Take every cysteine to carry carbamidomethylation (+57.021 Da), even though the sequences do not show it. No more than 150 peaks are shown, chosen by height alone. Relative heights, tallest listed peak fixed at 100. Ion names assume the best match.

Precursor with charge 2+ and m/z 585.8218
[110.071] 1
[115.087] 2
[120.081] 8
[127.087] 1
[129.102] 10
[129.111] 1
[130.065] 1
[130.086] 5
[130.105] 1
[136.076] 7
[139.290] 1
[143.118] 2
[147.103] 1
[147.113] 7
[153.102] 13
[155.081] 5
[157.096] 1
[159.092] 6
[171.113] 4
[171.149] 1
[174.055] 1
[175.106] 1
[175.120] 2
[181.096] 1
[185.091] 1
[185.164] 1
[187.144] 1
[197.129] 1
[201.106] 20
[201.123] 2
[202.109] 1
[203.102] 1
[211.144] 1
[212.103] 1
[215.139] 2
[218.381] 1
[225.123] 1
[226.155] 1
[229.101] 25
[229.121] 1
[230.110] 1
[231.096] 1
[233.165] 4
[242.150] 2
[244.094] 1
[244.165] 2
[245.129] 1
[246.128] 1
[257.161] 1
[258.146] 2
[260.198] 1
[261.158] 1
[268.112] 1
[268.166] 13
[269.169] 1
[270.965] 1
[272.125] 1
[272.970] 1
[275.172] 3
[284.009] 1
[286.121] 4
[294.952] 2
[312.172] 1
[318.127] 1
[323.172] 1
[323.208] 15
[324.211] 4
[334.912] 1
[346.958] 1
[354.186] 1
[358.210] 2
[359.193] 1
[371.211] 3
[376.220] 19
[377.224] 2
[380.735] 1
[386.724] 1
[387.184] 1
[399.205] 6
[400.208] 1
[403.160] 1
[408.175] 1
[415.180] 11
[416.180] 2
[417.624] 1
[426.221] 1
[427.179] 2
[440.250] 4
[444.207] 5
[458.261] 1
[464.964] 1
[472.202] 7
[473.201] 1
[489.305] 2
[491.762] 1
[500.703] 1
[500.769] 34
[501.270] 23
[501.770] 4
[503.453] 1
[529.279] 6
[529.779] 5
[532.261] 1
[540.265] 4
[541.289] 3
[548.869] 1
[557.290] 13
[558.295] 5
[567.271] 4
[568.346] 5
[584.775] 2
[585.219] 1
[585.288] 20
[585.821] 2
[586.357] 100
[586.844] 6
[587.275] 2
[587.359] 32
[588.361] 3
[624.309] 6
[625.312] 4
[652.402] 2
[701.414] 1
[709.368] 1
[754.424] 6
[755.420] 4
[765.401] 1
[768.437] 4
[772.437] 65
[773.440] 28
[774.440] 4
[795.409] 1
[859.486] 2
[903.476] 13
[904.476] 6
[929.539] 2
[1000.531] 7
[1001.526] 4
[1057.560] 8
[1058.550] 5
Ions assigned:
y1 +K: 147.113
y2 +Q: 275.172
y3 +T: 376.220
y4 +I: 489.305
y6 +WP: 772.437
y6++: 386.724
y7 +M: 903.476
y8 +P: 1000.531
y8++: 500.769
y9 +G: 1057.560
y9++: 529.279
b2 +LG: 171.113
b3 +P: 268.166
b4 +M: 399.205
y1-H2O: 129.102
y1-NH3: 130.086
y2-H2O: 257.161
y2-NH3: 258.146
y3-H2O: 358.210
y3-NH3: 359.193
y5-H2O: 568.346
y6-H2O: 754.424
y8-H2O++: 491.762
b2-H2O: 153.102
b5-H2O: 567.271
a2: 143.118
a4: 371.211
p++: 585.821
int(GP-CO): 127.087
int(GP): 155.081
int(IT-CO): 187.144
int(IT-H2O): 197.129
int(PM-CO): 201.106
int(PI): 211.144
int(IT): 215.139
int(PM): 229.101
int(GPM): 286.121
int(MW): 318.127
int(PMW): 415.180
int(PITQ): 440.250
int(GPMW): 472.202
imm W: 159.092
int(PM-CO) M+1: 202.109
b3 M+1: 269.169
y3 M+1: 377.224
b4 M+1: 400.208
int(PMW) M+1: 416.180
int(GPMW) M+1: 473.201
y8++ M+1: 501.270
y8++ M+2: 501.770
y9++ M+1: 529.779
y6 M+1: 773.440
y6 M+2: 774.440
y7 M+1: 904.476
y8 M+1: 1001.526
Possible peptides:
1) LGPMWPITQK (0.99)
PTMs: none; Theoretical neutral mass: 1169.6267 Da; Error: +2.0 ppm; Protein match: Carbohydrate sulfotransferase 15 (CHST15, Q7LFX5); Protein positions: 525-534; Measured neutral mass: 1169.629 Da; Residues the ladder does not order: W5-P6

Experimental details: This sample is of Homo sapiens origin. Fragmentation by HCD.